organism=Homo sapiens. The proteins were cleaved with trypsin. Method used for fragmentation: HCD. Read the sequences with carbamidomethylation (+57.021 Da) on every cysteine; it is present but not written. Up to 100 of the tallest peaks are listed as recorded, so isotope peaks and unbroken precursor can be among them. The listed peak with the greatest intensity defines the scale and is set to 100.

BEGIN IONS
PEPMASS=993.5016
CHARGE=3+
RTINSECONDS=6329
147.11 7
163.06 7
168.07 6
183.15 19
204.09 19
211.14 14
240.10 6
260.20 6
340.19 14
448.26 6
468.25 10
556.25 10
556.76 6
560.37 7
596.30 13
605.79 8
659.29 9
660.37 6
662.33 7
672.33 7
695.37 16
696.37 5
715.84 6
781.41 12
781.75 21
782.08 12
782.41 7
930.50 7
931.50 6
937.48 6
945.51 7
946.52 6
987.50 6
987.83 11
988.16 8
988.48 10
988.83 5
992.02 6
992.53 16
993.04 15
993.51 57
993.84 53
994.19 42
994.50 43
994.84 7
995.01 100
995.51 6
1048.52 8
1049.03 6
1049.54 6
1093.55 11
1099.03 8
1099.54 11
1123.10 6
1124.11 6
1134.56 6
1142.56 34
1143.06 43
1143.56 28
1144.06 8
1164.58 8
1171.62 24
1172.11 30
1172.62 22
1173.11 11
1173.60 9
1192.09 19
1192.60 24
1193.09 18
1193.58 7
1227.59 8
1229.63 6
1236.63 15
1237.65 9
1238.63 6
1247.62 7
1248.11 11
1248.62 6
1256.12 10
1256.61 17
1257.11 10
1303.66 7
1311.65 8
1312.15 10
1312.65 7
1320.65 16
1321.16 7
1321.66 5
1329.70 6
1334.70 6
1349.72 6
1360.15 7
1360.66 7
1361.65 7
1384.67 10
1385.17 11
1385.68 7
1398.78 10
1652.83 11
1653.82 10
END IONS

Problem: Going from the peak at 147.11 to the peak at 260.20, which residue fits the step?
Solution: The two peaks differ by 113.09; this matches leucine or isoleucine (L/I), residue mass 113.08.

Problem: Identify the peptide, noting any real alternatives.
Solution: PLEQQVSTNTEVSSEIYQWVRDELK
Confidence: confident, 99%
Other possibilities: none

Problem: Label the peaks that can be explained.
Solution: 147.11 y1, 260.20 y2, 660.37 y5, 945.51 y7, 1236.63 y9, 1349.72 y10, 1652.83 y13, 1048.52 y17^2, 1099.03 y18^2, 1142.56 y19^2, 1192.09 y20^2, 1256.12 y21^2, 1384.67 y23^2, 211.14 b2, 340.19 b3, 468.25 b4, 596.30 b5, 695.37 b6, 1227.59 b11, 1360.15 b23^2, 1247.62 y21-NH3^2, 1311.65 y22-NH3^2, 183.15 a2, 987.50 prec-H2O^3, 696.37 b6 iso1, 946.52 y7 iso1, 987.83 prec-H2O^3 iso1, 988.16 prec-H2O^3 iso2, 988.48 prec-H2O^3 iso3, 1099.54 y18^2 iso1, 1143.06 y19^2 iso1, 1143.56 y19^2 iso2, 1144.06 y19^2 iso3, 1192.60 y20^2 iso1, 1193.09 y20^2 iso2, 1193.58 y20^2 iso3, 1237.65 y9 iso1, 1312.15 y22-NH3^2 iso1, 1312.65 y22-NH3^2 iso2, 1360.66 b23^2 iso1, 1385.17 y23^2 iso1, 1385.68 y23^2 iso2, 1653.82 y13 iso1